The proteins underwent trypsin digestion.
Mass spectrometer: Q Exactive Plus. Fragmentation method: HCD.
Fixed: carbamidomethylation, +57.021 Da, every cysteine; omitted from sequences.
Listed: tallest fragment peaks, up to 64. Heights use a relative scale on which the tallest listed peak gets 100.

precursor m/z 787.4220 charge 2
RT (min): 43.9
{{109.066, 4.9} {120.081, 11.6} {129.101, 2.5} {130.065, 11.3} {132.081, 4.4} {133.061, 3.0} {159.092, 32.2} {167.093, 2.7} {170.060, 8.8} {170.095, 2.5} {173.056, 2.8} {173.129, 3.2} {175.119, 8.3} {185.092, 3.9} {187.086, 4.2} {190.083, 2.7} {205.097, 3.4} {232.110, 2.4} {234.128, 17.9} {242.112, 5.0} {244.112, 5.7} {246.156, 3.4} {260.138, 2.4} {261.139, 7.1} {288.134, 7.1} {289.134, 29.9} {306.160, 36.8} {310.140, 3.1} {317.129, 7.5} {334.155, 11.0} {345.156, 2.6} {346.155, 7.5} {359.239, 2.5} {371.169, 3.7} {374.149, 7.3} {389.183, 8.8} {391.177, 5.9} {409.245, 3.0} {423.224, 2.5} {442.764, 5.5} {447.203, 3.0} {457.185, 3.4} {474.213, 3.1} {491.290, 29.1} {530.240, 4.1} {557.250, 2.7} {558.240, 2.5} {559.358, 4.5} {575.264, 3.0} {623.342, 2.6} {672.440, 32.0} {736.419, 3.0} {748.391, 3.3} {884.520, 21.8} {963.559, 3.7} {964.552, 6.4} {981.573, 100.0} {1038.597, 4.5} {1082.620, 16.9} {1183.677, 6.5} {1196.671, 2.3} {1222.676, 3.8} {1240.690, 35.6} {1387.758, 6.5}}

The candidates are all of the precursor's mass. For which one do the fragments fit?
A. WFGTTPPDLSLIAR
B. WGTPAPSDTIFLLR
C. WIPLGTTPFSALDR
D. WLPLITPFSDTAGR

Option A. Matched ions (b and y): 15 for A, 5 for B, 2 for C and 2 for D.

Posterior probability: 99%
Interpreted peaks:
m/z 120.081: F immonium
m/z 159.092: W immonium
m/z 175.119: y1
m/z 205.097: internal-FG
m/z 246.156: y2
m/z 306.160: a2
m/z 310.140: internal-PPD
m/z 334.155: b2
m/z 359.239: y3
m/z 391.177: b3
m/z 423.224: internal-PPDL
m/z 442.764: y8++
m/z 474.213: b4-H2O
m/z 491.290: y9++
m/z 559.358: y5
m/z 575.264: b5-H2O
m/z 623.342: internal-PPDLSL
m/z 672.440: y6
m/z 884.520: y8
m/z 963.559: y9-H2O
m/z 964.552: y9-NH3
m/z 981.573: y9
m/z 1082.620: y10
m/z 1183.677: y11
m/z 1222.676: y12-H2O
m/z 1240.690: y12
m/z 1387.758: y13